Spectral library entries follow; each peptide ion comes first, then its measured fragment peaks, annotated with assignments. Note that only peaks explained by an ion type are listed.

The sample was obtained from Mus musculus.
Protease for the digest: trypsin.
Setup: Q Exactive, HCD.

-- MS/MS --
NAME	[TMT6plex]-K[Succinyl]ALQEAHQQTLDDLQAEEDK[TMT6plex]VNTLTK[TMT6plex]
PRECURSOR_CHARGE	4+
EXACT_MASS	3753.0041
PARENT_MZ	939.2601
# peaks
  101.072:74 Q immonium
  110.072:999 H immonium
  181.109:82 int. AH-CO
  209.104:146 int. AH
  230.170:669 intact tag
  240.098:82 int. QE-H2O
  242.150:51 int. LQ
  257.125:69 int. QQ
  258.108:161 int. QE
  266.125:192 int. HQ
  321.705:116 b3++
  337.162:94 int. AHQ
  344.146:47 int. LDD
  376.276:331 y1+
  385.735:66 b4++
  394.183:44 int. HQQ
  450.256:123 b5++
  458.282:297 b1+
  477.324:270 y2+
  501.322:53 a2+
  529.319:450 b2+
  554.304:262 b7++
  590.409:102 y3+
  609.825:40 b8-NH3++
  614.408:72 a3+
  618.333:430 b8++
  631.416:626 y7++
  642.403:447 b3+
  673.855:57 b9-NH3++
  682.362:155 b9++
  682.864:223 b9++ M+1
  688.930:79 y8++
  689.431:88 y8++ M+1
  691.455:140 y4+
  723.880:282 b10-H2O++
  732.883:40 b10++
  753.450:113 y9++
  770.462:300 b4+
  780.921:44 b11-NH3++
  805.499:206 y5+
  817.968:58 y10++
  846.944:47 b12++
  853.492:116 y11++
  853.992:137 y11++ M+1
  871.514:123 a5+
  899.504:639 b5+
  904.455:61 b13++
  904.567:109 y6+
  908.508:37 y12-H2O++
  909.014:81 y12-NH3++
  917.520:71 y12++
  935.005:38 parent-NH3++++
  935.254:120 parent-NH3++++ M+1
  935.507:102 parent-NH3++++ M+2
  942.545:67 a6+
  953.512:53 b6-NH3+
  965.556:45 y13-NH3++
  970.541:801 b6+
  974.062:229 y13++
  974.564:300 y13++ M+1
  1031.576:281 y14++
  1079.611:76 a7+
  1089.090:250 y15++
  1107.597:110 b7+
  1145.627:57 y16++
  1146.135:95 y16++ M+1
  1196.159:47 y17++
  1196.658:80 y17++ M+1
  1251.674:77 y18-NH3++
  1261.822:38 y7+
  1262.833:56 y7+ M+1
Confidence: 90%

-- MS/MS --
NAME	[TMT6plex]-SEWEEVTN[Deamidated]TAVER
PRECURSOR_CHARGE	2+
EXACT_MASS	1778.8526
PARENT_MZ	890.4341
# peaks
  102.056:31 E immonium
  112.087:69 R-NH3 immonium
  158.093:184 y1-NH3+
  159.092:35 W immonium
  171.113:30 int. AV
  175.119:708 y1+
  189.087:25 int. TN[Deamidated]-CO
  199.072:27 int. TN[Deamidated]-H2O
  201.124:100 int. VT
  217.082:42 int. TN[Deamidated]
  229.118:102 int. EV
  230.170:999 intact tag
  259.094:25 int. EE
  272.160:31 int. TAV
  287.135:121 y2-NH3+
  289.207:142 a1+
  300.119:116 int. TN[Deamidated]T-H2O
  304.162:72 y2+
  317.202:282 b1+
  318.128:25 int. TN[Deamidated]T
  386.204:32 y3-NH3+
  418.250:232 a2+
  428.236:33 b2-H2O+
  446.245:433 b2+
  474.267:71 y4+
  575.315:854 y5+
  604.330:83 a3+
  632.323:229 b3+
  690.345:67 y6+
  733.371:96 a4+
  761.367:271 b4+
  881.428:77 parent-H2O++
  989.478:235 b6+
  1019.502:81 y9+
  1148.540:41 y10+
  1188.536:27 b8-NH3+
  1205.547:171 b8+
  1306.591:30 b9+
  1334.625:28 y11+
  1359.623:27 b10-H2O+
Confidence: 99%

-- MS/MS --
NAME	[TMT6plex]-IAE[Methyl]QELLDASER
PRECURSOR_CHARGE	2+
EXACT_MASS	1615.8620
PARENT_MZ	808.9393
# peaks
  101.072:26 Q immonium
  102.055:49 E immonium
  112.087:46 R-NH3 immonium
  158.092:66 y1-NH3+
  175.119:339 y1+
  230.171:999 intact tag
  304.162:23 y2+
  315.260:202 a1+
  343.255:258 b1+
  374.168:27 y3-NH3+
  386.296:43 a2+
  414.292:179 b2+
  444.220:24 y4-H2O+
  445.204:32 y4-NH3+
  462.231:528 y4+
  529.355:31 a3+
  557.351:113 b3+
  657.414:32 a4+
  685.410:87 b4+
  786.455:39 a5+
  797.428:25 b5-NH3+
  799.928:27 parent-H2O++
  803.423:44 y7+
  814.451:181 b5+
  927.536:92 b6+
  932.471:21 y8+
  1040.625:24 b7+
  1155.647:61 b8+
  1203.587:23 y10+
  1274.623:77 y11+
Confidence: 90%